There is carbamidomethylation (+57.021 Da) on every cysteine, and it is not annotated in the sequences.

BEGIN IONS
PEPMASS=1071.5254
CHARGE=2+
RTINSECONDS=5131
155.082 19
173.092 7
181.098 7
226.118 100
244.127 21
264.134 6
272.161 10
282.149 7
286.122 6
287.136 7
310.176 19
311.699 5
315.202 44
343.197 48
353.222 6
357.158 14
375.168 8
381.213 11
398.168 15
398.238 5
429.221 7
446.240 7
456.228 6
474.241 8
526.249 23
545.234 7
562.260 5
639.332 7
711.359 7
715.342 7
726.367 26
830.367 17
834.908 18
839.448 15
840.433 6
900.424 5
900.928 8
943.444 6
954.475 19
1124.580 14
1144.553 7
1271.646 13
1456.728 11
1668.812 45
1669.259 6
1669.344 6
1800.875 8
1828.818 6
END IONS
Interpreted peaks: b2-H2O (155.082), b2 (173.092), b3-H2O (226.118), b3 (244.127), int. TAV (272.161), y2 (310.176), a4 (315.202), b4 (343.197), int. PDGQ (398.168), a5 (446.240), b5-H2O (456.228), b5 (474.241), y4 (526.249), int. PDGQF (545.234), y5 (639.332), int. PDGQFK[+42.0106] (715.342), y6 (726.367), y14^2 (834.908), y7 (839.448), y15^2 (900.424), y15^2 M+1 (900.928), y8 (954.475), y9 (1124.580), y10 (1271.646), y12 (1456.728), y14 (1668.812)
Peptide: ATAVMPDGQFK[+42.0106]DISLSEYK
Assignment confidence: very strong, 99%
Other contenders: none close
Modifications: acetylation on K11; Calculated monoisotopic mass: 2141.0351 Da; Intensity explained: 76%; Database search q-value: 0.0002; Source protein: Peroxiredoxin-1 (Prdx1, P35700); Residues: 17-35; Neutral mass: 2141.036 Da; Order not fixed by the main ion series: A1-T2, P6-D7, G8-Q9, S16-E17, Y18-K19

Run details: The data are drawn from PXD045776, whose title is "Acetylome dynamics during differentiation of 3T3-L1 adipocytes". Taxon: Mus musculus. Sample details: strain: 3T3-L1; material: differentiating adipocyte cells; extract: acetyl-lysine peptide immunoaffinity enrichment. Digestion enzyme: trypsin. Acquisition was done on Q Exactive HF.